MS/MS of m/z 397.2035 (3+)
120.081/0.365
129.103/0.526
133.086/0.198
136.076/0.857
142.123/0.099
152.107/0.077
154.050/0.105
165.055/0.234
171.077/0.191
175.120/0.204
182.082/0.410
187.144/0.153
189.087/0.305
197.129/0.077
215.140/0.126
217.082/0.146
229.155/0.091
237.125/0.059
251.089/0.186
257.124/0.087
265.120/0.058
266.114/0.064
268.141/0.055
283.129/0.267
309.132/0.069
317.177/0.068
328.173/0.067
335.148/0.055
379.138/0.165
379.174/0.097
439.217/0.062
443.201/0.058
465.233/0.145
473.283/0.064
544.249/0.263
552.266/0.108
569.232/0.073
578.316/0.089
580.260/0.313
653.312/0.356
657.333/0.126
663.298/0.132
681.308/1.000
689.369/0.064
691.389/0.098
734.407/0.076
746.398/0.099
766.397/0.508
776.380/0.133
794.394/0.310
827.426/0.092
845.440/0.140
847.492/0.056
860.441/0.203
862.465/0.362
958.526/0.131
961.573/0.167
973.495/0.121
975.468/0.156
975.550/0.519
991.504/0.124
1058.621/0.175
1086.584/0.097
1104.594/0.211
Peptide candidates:
* LTDNGRHITY - 0.99
Mods: none | Molecular formula: C51H80N16O17 | Error: -0.1 ppm | Cleavages seen: 8 of 9 | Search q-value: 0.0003 | Precursor neutral mass: 1188.589 Da | Order not fixed by the main ion series: L1-T2
Assignments: 182.082 is y1 | 283.129 is y2 | 689.369 is y5 | 746.398 is y6 | 860.441 is y7 | 975.468 is y8 | 215.140 is b2 | 657.333 is b6 | 794.394 is b7 | 265.120 is y2-H2O | 197.129 is b2-H2O | 776.380 is b7-H2O | 991.504 is b9-NH3 | 187.144 is a2 | 766.397 is a7 | 328.173 is internal-NGR | 443.201 is internal-DNGR | 465.233 is internal-NGRH | 136.076 is imm. Y

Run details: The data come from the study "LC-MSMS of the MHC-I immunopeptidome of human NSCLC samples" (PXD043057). Organism(s): Homo sapiens. The peptides were measured without protease digestion. MS used: orbitrap.